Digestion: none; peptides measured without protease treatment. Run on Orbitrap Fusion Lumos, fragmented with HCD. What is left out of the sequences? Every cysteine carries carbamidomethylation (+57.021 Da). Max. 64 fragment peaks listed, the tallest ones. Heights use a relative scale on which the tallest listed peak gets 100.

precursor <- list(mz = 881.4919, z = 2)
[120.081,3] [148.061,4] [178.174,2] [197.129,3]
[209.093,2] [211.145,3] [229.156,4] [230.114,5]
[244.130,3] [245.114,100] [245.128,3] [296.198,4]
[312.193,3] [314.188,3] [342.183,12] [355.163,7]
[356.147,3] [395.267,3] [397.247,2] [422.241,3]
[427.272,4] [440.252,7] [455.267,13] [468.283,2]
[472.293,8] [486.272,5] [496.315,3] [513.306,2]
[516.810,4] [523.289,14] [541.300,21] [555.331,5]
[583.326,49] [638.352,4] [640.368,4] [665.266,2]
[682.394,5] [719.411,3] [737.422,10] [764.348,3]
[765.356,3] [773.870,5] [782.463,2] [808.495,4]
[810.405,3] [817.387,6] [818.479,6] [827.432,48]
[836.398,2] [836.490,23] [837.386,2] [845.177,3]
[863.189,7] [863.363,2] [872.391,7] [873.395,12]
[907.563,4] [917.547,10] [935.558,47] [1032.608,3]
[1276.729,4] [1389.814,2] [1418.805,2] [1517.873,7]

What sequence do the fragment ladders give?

Precursor m/z = 881.4919, charge = 2+, neutral mass = 1760.969 Da.

We read the y series from the C-terminus, starting from water plus a proton (19.018):
y1 148.061: +129.043 = E
y2 245.114: +97.053 = P
y(n) 827.432: +582.318 = an unassigned stretch
Going from the last y ion to the whole peptide (MH+): 934.54 = an unassigned stretch

Start at 1.007 (a proton) and follow the b series from the N-terminus:
b2 211.145: +210.138 = a gap, perhaps L/I + P
b3 312.193: +101.048 = T
b4 440.252: +128.059 = Q
b5 541.300: +101.048 = T
b6 638.352: +97.052 = P
b7 737.422: +99.070 = V
b8 836.490: +99.068 = V
b9 935.558: +99.068 = V
b10 1032.608: +97.050 = P
b12 1276.729: +244.121 = a gap, perhaps F + P, or L/I + M
b13 1389.814: +113.085 = L/I
b14 1517.873: +128.059 = Q
Taking water and the last b ion from MH+ leaves 226.09 = a gap, perhaps E + P

Partial sequence: <210.138>TQTPVVVP<244.121>LQPE. Leu and Ile weigh the same, so both are written L.

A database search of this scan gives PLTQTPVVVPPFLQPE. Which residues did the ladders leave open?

210.138 Da is PL, whose residues add up to 210.137.
244.121 Da is PF, whose residues add up to 244.121.
The peptide's calculated mass is 1760.971 Da.

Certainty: 0.99
Peak identities: 120.081 [immonium F]; 148.061 [y1+]; 197.129 [internal PV]; 211.145 [b2+]; 230.114 [internal TQ]; 245.114 [y2+]; 245.128 [internal PF]; 296.198 [internal PVV]; 312.193 [b3+]; 342.183 [internal PPF]; 355.163 [y3-H2O+]; 356.147 [y3-NH3+]; 395.267 [internal PVVV]; 397.247 [internal TPVV]; 422.241 [b4-H2O+]; 440.252 [b4+]; 455.267 [internal PPFL]; 486.272 [internal PFLQ]; 513.306 [a5+]; 523.289 [b5-H2O+]; 541.300 [b5+]; 583.326 [internal PPFLQ]; 638.352 [b6+]; 719.411 [b7-H2O+]; 737.422 [b7+]; 808.495 [a8+]; 810.405 [y7-NH3+]; 818.479 [b8-H2O+]; 827.432 [y7+]; 836.490 [b8+]; 907.563 [a9+]; 917.547 [b9-H2O+]; 935.558 [b9+]; 1032.608 [b10+]; 1276.729 [b12+]; 1389.814 [b13+]; 1517.873 [b14+]